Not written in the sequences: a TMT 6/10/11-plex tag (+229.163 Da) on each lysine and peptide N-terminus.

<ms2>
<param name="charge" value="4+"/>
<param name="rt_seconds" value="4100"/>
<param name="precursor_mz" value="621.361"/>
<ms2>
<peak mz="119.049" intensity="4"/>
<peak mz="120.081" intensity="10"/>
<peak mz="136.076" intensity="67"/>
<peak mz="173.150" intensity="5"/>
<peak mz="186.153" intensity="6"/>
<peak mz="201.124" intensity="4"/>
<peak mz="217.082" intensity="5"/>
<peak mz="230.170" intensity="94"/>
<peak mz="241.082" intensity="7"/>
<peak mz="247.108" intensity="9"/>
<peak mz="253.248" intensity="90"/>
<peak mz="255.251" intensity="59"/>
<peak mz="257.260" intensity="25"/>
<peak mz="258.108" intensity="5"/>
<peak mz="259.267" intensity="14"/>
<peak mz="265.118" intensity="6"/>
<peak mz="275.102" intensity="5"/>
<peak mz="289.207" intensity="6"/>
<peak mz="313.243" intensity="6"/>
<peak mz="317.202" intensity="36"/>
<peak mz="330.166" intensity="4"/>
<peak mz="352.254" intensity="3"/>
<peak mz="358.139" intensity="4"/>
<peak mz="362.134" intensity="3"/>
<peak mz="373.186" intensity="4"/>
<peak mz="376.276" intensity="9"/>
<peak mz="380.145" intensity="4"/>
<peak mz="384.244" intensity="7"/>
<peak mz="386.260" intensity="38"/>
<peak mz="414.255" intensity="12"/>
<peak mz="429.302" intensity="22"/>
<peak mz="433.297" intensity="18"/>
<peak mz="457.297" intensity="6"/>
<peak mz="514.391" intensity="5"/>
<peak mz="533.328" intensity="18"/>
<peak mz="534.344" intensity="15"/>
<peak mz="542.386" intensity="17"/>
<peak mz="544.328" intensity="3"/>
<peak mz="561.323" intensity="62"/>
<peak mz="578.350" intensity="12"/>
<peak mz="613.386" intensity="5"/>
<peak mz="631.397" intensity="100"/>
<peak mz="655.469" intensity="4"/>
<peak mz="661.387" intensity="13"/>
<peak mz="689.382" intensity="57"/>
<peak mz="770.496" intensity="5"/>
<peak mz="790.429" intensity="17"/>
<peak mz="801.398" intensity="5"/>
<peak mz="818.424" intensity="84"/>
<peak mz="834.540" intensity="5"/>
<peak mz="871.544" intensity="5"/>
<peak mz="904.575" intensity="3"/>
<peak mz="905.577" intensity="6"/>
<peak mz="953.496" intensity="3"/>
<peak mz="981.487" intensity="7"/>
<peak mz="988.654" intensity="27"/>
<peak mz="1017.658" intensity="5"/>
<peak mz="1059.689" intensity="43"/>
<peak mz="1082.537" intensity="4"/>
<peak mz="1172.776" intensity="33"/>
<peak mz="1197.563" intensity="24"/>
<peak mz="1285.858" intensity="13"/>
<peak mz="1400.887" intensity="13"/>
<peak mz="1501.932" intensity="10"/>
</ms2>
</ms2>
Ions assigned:
- 120.081: immonium F
- 136.076: immonium Y
- 217.082: internal TD
- 230.170: tag ion
- 247.108: internal YT-18
- 258.108: internal QE
- 265.118: internal YT
- 289.207: a1
- 317.202: b1
- 330.166: internal TDL
- 362.134: internal YTD-18
- 373.186: internal PFQ
- 376.276: y1
- 380.145: internal YTD
- 386.260: a2
- 414.255: b2
- 429.302: internal AK
- 433.297: y2
- 533.328: a3
- 534.344: y3
- 542.386: internal LAK
- 561.323: b3
- 613.386: y4-18
- 631.397: y4
- 655.469: internal LLAK
- 661.387: a4
- 689.382: b4
- 790.429: a5
- 801.398: b5-17
- 818.424: b5
- 953.496: a6
- 981.487: b6
- 988.654: y5
- 1059.689: y6
- 1082.537: b7
- 1172.776: y7
- 1197.563: b8
- 1285.858: y8
- 1400.887: y9
- 1501.932: y10
Leading candidate: SPFQEYTDLLAKPTGK
Confidence: very high, 99%
Competing matches: none
Chemical formula: C106[13C]12H187N22[15N]3O32
Bonds covered: 15 of 15
Precursor neutral mass: 2481.415 Da

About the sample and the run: The sample originates from Lathyrus oleraceus subsp. oleraceus. Sample details: material: seed protein isolate. Proteolysis was carried out with trypsin. The instrument used was Q Exactive.